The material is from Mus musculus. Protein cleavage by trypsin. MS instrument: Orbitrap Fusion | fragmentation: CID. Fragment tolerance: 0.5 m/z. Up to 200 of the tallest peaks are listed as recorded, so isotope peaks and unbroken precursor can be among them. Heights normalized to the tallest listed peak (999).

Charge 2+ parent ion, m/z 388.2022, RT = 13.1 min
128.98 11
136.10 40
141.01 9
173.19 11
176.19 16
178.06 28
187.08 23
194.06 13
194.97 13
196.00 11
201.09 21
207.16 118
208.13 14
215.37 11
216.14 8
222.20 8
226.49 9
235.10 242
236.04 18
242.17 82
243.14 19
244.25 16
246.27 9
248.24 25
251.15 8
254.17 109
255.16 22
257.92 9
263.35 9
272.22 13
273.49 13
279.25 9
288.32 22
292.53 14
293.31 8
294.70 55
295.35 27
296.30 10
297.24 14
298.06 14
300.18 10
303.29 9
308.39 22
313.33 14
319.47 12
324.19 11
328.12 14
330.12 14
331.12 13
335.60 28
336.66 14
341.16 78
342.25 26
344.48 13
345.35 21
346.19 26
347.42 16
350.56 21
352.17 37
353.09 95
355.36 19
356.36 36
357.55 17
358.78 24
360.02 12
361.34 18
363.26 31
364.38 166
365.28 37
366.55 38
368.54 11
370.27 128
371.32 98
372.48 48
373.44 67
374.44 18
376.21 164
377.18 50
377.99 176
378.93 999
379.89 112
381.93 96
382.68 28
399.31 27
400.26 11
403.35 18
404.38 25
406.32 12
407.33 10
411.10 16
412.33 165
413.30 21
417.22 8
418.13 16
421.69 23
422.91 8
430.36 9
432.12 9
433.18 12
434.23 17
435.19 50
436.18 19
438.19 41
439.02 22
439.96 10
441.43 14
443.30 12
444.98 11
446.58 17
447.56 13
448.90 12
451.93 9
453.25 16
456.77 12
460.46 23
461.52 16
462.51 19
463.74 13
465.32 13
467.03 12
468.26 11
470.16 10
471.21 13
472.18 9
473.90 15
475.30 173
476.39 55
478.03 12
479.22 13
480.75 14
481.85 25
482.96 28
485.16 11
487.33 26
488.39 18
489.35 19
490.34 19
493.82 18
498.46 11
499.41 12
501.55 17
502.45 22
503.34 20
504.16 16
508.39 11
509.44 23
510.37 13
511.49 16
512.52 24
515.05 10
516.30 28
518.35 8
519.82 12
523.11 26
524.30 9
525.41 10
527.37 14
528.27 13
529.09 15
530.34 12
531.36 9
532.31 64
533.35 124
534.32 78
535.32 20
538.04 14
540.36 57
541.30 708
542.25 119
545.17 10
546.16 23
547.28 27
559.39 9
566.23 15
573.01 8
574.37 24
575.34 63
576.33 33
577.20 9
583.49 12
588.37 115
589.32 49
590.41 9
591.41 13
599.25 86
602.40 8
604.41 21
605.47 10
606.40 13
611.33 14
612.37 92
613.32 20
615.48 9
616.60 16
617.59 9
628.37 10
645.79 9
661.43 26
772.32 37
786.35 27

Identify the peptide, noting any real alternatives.
- YAEAVGR(+10) (98%)

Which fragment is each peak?
207.16 → a2
235.10 → b2
242.17 → y2
341.16 → y3
346.19 → b3-H2O
378.93 → precursor-H2O++
412.33 → y4
413.30 → y4 iso1
435.19 → b4
436.18 → b4 iso1
516.30 → b5-H2O
541.30 → y5
542.25 → y5 iso1
612.37 → y6
613.32 → y6 iso1

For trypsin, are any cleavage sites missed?
The peptide contains none.

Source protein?
Phosphoglycerate kinase 1 (Pgk1, P09411), residues 324 to 330.